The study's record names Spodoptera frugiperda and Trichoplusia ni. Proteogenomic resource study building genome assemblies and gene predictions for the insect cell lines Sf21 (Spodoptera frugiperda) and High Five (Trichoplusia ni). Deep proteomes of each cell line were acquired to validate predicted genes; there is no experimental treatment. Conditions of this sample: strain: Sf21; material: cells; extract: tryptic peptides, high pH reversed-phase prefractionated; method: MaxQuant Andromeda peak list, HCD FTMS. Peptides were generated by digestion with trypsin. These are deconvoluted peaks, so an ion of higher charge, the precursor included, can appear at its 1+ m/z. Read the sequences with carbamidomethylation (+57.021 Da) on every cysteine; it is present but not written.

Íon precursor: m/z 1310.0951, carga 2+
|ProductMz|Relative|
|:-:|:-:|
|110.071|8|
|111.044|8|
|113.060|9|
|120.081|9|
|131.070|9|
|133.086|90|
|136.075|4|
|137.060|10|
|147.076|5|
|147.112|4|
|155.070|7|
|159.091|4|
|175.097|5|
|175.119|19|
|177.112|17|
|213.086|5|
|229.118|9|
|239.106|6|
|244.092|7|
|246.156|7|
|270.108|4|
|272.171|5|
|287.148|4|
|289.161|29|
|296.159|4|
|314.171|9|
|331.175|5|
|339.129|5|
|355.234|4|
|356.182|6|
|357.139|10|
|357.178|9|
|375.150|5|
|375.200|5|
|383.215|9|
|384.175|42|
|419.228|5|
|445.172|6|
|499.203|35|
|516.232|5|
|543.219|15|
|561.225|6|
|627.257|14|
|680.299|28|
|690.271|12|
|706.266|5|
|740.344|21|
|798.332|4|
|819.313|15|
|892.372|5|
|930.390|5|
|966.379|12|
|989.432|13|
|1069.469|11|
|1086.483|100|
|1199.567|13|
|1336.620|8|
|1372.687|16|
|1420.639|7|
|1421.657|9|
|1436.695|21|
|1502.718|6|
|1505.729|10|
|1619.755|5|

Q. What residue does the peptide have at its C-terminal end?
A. Arginine [R].

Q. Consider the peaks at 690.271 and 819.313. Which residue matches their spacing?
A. The two peaks differ by 129.042; this matches glutamate (E), residue mass 129.043.

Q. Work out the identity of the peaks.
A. {"H immonium": 110.071, "F immonium": 120.081, "W immonium": 159.091, "y(1)": 175.119, "int. PD": 213.086, "b(3)-H2O": 270.108, "y(2)": 289.161, "b(4)-H2O": 357.139, "b(4)": 375.150, "int. WEE": 445.172, "b(5)-H2O": 543.219, "b(5)": 561.225, "y(5)": 680.299, "b(6)": 690.271, "b(7)": 819.313, "y(7)": 892.372, "b(8)": 966.379, "y(8)": 989.432, "y(9)": 1086.483, "y(10)": 1199.567, "y(11)": 1336.620}

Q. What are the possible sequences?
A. [Acetyl]-ASSSWEEFFAVHLPPPDFEDNR, 0.99

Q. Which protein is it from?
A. Phosphopantothenate--cysteine ligase (LOC118269761, A0A2H1WU78, Spodoptera frugiperda), residues 2 to 23.

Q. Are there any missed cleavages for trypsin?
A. There are none.